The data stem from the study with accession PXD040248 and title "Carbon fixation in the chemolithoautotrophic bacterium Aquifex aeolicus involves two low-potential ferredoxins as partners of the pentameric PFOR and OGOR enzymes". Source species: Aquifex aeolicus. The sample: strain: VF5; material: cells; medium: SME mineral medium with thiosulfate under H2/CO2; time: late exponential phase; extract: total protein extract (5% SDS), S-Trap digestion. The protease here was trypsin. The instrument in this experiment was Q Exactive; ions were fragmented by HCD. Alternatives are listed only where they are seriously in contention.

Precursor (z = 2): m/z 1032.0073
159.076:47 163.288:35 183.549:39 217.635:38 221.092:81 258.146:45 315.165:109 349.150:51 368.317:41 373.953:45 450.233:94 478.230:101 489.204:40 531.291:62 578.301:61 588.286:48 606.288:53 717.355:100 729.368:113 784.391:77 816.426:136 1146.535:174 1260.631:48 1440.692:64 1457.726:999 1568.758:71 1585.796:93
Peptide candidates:
1. SAVGYQPTLNTDVGEVQER, probability 99%
Modified residues: none | Calculated monoisotopic mass: 2061.9967 Da | Precursor mass error: +1.6 ppm | Backbone bonds with an ion: 9 of 18 | Termini: one end was not made by the enzyme
Assigned peaks: 1457.726: y13+, 1146.535: y10+, 816.426: y7+, 729.368: y13++, 315.165: b4+, 478.230: b5+, 717.355: y6+, 450.233: a5+, 1585.796: y14+, 221.092: internal GY, 784.391: y14-H2O++, 1568.758: y14-NH3+, 1440.692: y13-NH3+, 531.291: y4+, 606.288: b6+, 349.150: internal GYQ, 588.286: b6-H2O+, 159.076: b2+, 258.146: b3+